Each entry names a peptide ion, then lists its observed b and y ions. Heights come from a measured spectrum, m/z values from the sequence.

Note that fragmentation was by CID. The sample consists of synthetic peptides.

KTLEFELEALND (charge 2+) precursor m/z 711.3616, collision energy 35
- picco 230.150: 3 b2
- picco 248.088: 12 y2
- picco 343.234: 4 b3
- picco 361.172: 9 y3
- picco 431.239: 5 b7^2
- picco 432.209: 9 y4
- picco 472.277: 11 b4
- picco 531.279: 13 b9^2
- picco 561.251: 13 y5
- picco 587.821: 44 b10^2
- picco 619.345: 21 b5
- picco 644.843: 100 b11^2
- picco 674.336: 21 y6
- picco 748.388: 17 b6
- picco 803.378: 12 y7
- picco 861.472: 24 b7
- picco 950.447: 19 y8
- picco 990.514: 38 b8
- picco 1061.551: 29 b9
- picco 1079.489: 4 y9
- picco 1174.635: 47 b10
- picco 1192.573: 4 y10
- picco 1288.678: 2 b11
- picco 1293.621: 3 y11

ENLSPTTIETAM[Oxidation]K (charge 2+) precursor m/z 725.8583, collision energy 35
- picco 244.093: 2 b2
- picco 294.148: 3 y2
- picco 357.177: 5 b3
- picco 365.185: 2 y3
- picco 405.207: 1 y7^2
- picco 444.209: 10 b4
- picco 466.233: 9 y4
- picco 504.258: 14 y9^2
- picco 541.262: 1 b5
- picco 547.774: 8 y10^2
- picco 595.276: 27 y5
- picco 604.316: 4 y11^2
- picco 642.309: 2 b6
- picco 661.337: 2 y12^2
- picco 708.360: 32 y6
- picco 743.357: 1 b7
- picco 809.407: 7 y7
- picco 856.441: 4 b8
- picco 910.455: 4 y8
- picco 985.484: 2 b9
- picco 1007.508: 100 y9
- picco 1086.531: 1 b10
- picco 1094.540: 27 y10
- picco 1157.568: 1 b11
- picco 1207.624: 6 y11
- picco 1304.604: 2 b12
- picco 1321.667: 1 y12

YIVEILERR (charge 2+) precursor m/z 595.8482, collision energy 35
- picco 175.119: 24 y1
- picco 277.155: 44 b2
- picco 287.177: 1 y4^2
- picco 331.220: 100 y2
- picco 343.719: 35 y5^2
- picco 376.223: 12 b3
- picco 408.240: 11 y6^2
- picco 457.775: 33 y7^2
- picco 460.263: 11 y3
- picco 505.266: 40 b4
- picco 514.317: 9 y8^2
- picco 573.347: 31 y4
- picco 618.350: 24 b5
- picco 686.431: 25 y5
- picco 731.434: 17 b6
- picco 815.473: 15 y6
- picco 860.476: 22 b7
- picco 914.542: 12 y7
- picco 1016.578: 52 b8

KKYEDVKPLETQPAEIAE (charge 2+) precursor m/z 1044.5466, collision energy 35
- picco 332.182: 1 y3
- picco 420.261: 2 b3
- picco 461.224: 1 y4
- picco 532.261: 1 y5
- picco 549.303: 5 b4
- picco 551.319: 3 b9^2
- picco 629.314: 30 y6
- picco 664.330: 38 b5
- picco 666.364: 3 b11^2
- picco 730.393: 2 b12^2
- picco 757.373: 4 y7
- picco 763.398: 46 b6
- picco 770.399: 1 y14^2
- picco 778.920: 2 b13^2
- picco 814.438: 11 b14^2
- picco 858.420: 6 y8
- picco 878.959: 45 b15^2
- picco 891.493: 56 b7
- picco 916.452: 15 y16^2
- picco 935.501: 94 b16^2
- picco 971.020: 100 b17^2
- picco 980.499: 29 y17^2
- picco 987.463: 2 y9
- picco 988.546: 2 b8
- picco 1100.547: 1 y10
- picco 1101.630: 9 b9
- picco 1197.600: 50 y11
- picco 1230.673: 15 b10
- picco 1325.695: 20 y12
- picco 1331.721: 9 b11
- picco 1424.763: 39 y13
- picco 1459.779: 43 b12
- picco 1539.790: 5 y14
- picco 1556.832: 1 b13
- picco 1627.869: 2 b14
- picco 1668.833: 2 y15
- picco 1756.912: 1 b15
- picco 1831.896: 5 y16
- picco 1869.996: 1 b16
- picco 1959.991: 1 y17

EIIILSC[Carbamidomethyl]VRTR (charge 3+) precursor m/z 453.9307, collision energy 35
- picco 175.119: 1 y1
- picco 216.638: 1 y3^2
- picco 243.134: 2 b2
- picco 266.172: 1 y4^2
- picco 276.167: 1 y2
- picco 346.187: 4 y5^2
- picco 356.218: 1 b3
- picco 389.703: 58 y6^2
- picco 432.268: 11 y3
- picco 446.245: 100 y7^2
- picco 469.302: 1 b4
- picco 502.787: 44 y8^2
- picco 531.336: 1 y4
- picco 542.813: 1 b9^2
- picco 559.329: 17 y9^2
- picco 582.386: 1 b5
- picco 615.871: 1 y10^2
- picco 669.418: 1 b6
- picco 691.367: 1 y5
- picco 778.399: 1 y6

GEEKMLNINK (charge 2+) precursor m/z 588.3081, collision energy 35
- picco 187.071: 11 b2
- picco 261.156: 28 y2
- picco 288.128: 2 b5^2
- picco 301.187: 4 y5^2
- picco 316.114: 6 b3
- picco 374.240: 16 y3
- picco 430.755: 26 y7^2
- picco 444.209: 14 b4
- picco 488.283: 47 y4
- picco 495.276: 100 y8^2
- picco 515.255: 10 b9^2
- picco 559.797: 39 y9^2
- picco 575.249: 46 b5
- picco 601.367: 39 y5
- picco 688.333: 38 b6
- picco 732.407: 80 y6
- picco 802.376: 14 b7
- picco 860.502: 24 y7
- picco 915.460: 31 b8
- picco 989.545: 10 y8
- picco 1029.503: 28 b9

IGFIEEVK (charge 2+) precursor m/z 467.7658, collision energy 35
- picco 147.113: 3 y1
- picco 171.113: 19 b2
- picco 246.181: 18 y2
- picco 252.637: 1 y4^2
- picco 309.179: 1 y5^2
- picco 318.181: 22 b3
- picco 375.224: 7 y3
- picco 382.713: 42 y6^2
- picco 411.224: 1 y7^2
- picco 431.265: 10 b4
- picco 504.266: 47 y4
- picco 560.308: 4 b5
- picco 617.350: 62 y5
- picco 689.350: 13 b6
- picco 764.419: 100 y6
- picco 788.419: 9 b7
- picco 821.440: 97 y7

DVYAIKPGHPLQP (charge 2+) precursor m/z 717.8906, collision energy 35
- picco 215.103: 1 b2
- picco 244.129: 1 y2
- picco 324.677: 1 y6^2
- picco 357.213: 1 y3
- picco 373.203: 1 y7^2
- picco 378.166: 11 b3
- picco 394.221: 1 b7^2
- picco 437.251: 2 y8^2
- picco 449.203: 30 b4
- picco 454.266: 10 y4
- picco 491.261: 2 b9^2
- picco 493.793: 1 y9^2
- picco 529.311: 2 y10^2
- picco 539.788: 1 b10^2
- picco 562.287: 17 b5
- picco 591.325: 1 y5
- picco 596.330: 7 b11^2
- picco 610.843: 5 y11^2
- picco 648.346: 2 y6
- picco 660.359: 100 b12^2
- picco 660.377: 100 y12^2
- picco 690.382: 7 b6
- picco 745.399: 22 y7
- picco 787.435: 1 b7
- picco 844.456: 1 b8
- picco 873.494: 21 y8
- picco 981.515: 22 b9
- picco 986.578: 7 y9
- picco 1057.615: 4 y10
- picco 1078.568: 1 b10
- picco 1191.652: 10 b11
- picco 1220.679: 1 y11
- picco 1319.711: 1 b12
- picco 1319.747: 1 y12

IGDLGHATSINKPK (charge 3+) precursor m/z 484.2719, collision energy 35
- picco 147.113: 1 y1
- picco 171.113: 3 b2
- picco 243.655: 1 y4^2
- picco 244.166: 1 y2
- picco 286.140: 3 b3
- picco 297.156: 1 b6^2
- picco 300.197: 1 y5^2
- picco 332.674: 1 b7^2
- picco 343.713: 1 y6^2
- picco 372.261: 1 y3
- picco 383.198: 1 b8^2
- picco 394.237: 1 y7^2
- picco 399.224: 1 b4
- picco 426.714: 1 b9^2
- picco 429.756: 1 y8^2
- picco 456.245: 1 b5
- picco 486.303: 1 y4
- picco 498.285: 2 y9^2
- picco 526.796: 10 y10^2
- picco 583.338: 7 y11^2
- picco 593.304: 1 b6
- picco 599.388: 1 y5
- picco 604.325: 1 b12^2
- picco 640.852: 36 y12^2
- picco 664.341: 1 b7
- picco 669.362: 100 y13^2
- picco 686.420: 2 y6
- picco 765.389: 1 b8
- picco 787.467: 1 y7
- picco 852.421: 1 b9
- picco 858.504: 1 y8
- picco 965.505: 1 b10
- picco 995.563: 1 y9
- picco 1052.585: 1 y10
- picco 1079.548: 1 b11
- picco 1207.643: 1 b12

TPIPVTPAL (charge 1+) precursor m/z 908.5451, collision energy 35
- picco 300.192: 22 y3
- picco 312.192: 6 b3
- picco 401.239: 13 y4
- picco 409.245: 1 b4
- picco 500.308: 1 y5
- picco 508.313: 12 b5
- picco 597.361: 100 y6
- picco 609.361: 52 b6
- picco 706.413: 2 b7
- picco 710.445: 15 y7
- picco 777.451: 18 b8
- picco 807.497: 2 y8

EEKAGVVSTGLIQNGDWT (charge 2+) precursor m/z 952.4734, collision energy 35
- picco 306.145: 5 y2
- picco 387.187: 2 b3
- picco 421.172: 2 y3
- picco 451.235: 1 b9^2
- picco 458.225: 7 b4
- picco 478.193: 1 y4
- picco 515.246: 2 b5
- picco 536.288: 1 b11^2
- picco 592.236: 28 y5
- picco 614.314: 15 b6
- picco 713.383: 36 b7
- picco 720.295: 65 y6
- picco 742.391: 4 b15^2
- picco 799.905: 24 b16^2
- picco 800.415: 30 b8
- picco 823.431: 16 y16^2
- picco 833.379: 68 y7
- picco 887.952: 11 y17^2
- picco 892.944: 65 b17^2
- picco 901.463: 25 b9
- picco 958.484: 3 b10
- picco 1003.484: 26 y9
- picco 1071.568: 29 b11
- picco 1104.532: 32 y10
- picco 1184.652: 66 b12
- picco 1191.564: 100 y11
- picco 1290.632: 42 y12
- picco 1312.711: 28 b13
- picco 1389.701: 4 y13
- picco 1426.754: 10 b14
- picco 1446.722: 11 y14
- picco 1483.775: 6 b15
- picco 1517.759: 13 y15
- picco 1598.802: 20 b16
- picco 1645.854: 1 y16
- picco 1774.897: 1 y17
- picco 1784.881: 1 b17

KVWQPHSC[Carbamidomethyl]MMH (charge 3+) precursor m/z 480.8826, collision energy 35
- picco 144.062: 1 y2^2
- picco 156.077: 54 y1
- picco 228.171: 12 b2
- picco 287.117: 9 y2
- picco 289.598: 2 y4^2
- picco 320.184: 5 b5^2
- picco 333.114: 3 y5^2
- picco 388.714: 19 b6^2
- picco 401.643: 20 y6^2
- picco 414.250: 14 b3
- picco 418.158: 10 y3
- picco 432.230: 19 b7^2
- picco 450.170: 37 y7^2
- picco 512.245: 17 b8^2
- picco 514.199: 6 y8^2
- picco 542.309: 13 b4
- picco 577.765: 24 b9^2
- picco 578.188: 27 y4
- picco 607.239: 100 y9^2
- picco 639.361: 5 b5
- picco 643.286: 79 b10^2
- picco 656.773: 89 y10^2
- picco 665.220: 33 y5
- picco 776.420: 3 b6
- picco 802.279: 4 y6
- picco 863.452: 1 b7
- picco 899.332: 56 y7
- picco 1023.483: 1 b8
- picco 1027.391: 3 y8
- picco 1154.523: 1 b9

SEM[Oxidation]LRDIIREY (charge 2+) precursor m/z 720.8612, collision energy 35
- picco 217.082: 2 b2
- picco 311.124: 5 y2
- picco 317.155: 1 b5^2
- picco 347.200: 1 y5^2
- picco 364.117: 3 b3
- picco 374.668: 1 b6^2
- picco 404.714: 1 y6^2
- picco 431.210: 1 b7^2
- picco 467.225: 12 y3
- picco 477.201: 2 b4
- picco 482.764: 1 y7^2
- picco 487.752: 6 b8^2
- picco 539.306: 100 y8^2
- picco 565.803: 21 b9^2
- picco 580.309: 9 y4
- picco 612.824: 36 y9^2
- picco 630.324: 38 b10^2
- picco 633.302: 9 b5
- picco 677.345: 5 y10^2
- picco 693.393: 66 y5
- picco 748.329: 31 b6
- picco 808.420: 13 y6
- picco 861.413: 3 b7
- picco 964.521: 1 y7
- picco 974.498: 10 b8
- picco 1077.605: 1 y8
- picco 1130.599: 2 b9
- picco 1259.641: 1 b10
- picco 1353.683: 1 y10